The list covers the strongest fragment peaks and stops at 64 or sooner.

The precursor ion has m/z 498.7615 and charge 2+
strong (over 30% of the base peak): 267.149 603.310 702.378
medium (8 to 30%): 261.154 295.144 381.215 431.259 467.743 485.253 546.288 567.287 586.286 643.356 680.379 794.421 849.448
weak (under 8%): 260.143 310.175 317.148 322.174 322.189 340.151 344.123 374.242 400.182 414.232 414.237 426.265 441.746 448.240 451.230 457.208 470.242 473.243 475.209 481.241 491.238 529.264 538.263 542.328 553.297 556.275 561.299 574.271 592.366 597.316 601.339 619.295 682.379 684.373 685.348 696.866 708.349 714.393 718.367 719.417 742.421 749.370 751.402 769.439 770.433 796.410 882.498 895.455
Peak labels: y2 at 261.154, y3 at 374.242, y4 at 431.259, y5 at 546.288, y6 at 603.310, y7 at 702.378, y8 at 849.448, b2 at 295.144, b4 at 451.230, y4-17 at 414.237, y5-17 at 529.264, y6-17 at 586.286, y7-17 at 685.348, b7-18 at 718.367, a2 at 267.149, int. N[Deamidated]GIN at 400.182
Leading candidate: FFVGN[Deamidated]GINK (confidence 0.99)
PTMs: deamidation on N5
Calculated monoisotopic mass: 995.5076 Da
Explained intensity: 56%
Bond coverage: 7 of 8
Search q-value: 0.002
Measured neutral mass: 995.508 Da
Order not fixed by the main ion series: N8-K9

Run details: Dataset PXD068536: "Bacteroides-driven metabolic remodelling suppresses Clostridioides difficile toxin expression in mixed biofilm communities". The sample originates from Phocaeicola dorei CL02T00C15. Recorded for this sample: strain: CL02T00C15; medium: SAB+ broth. Digestion was done with trypsin. MS instrument: timsTOF Pro.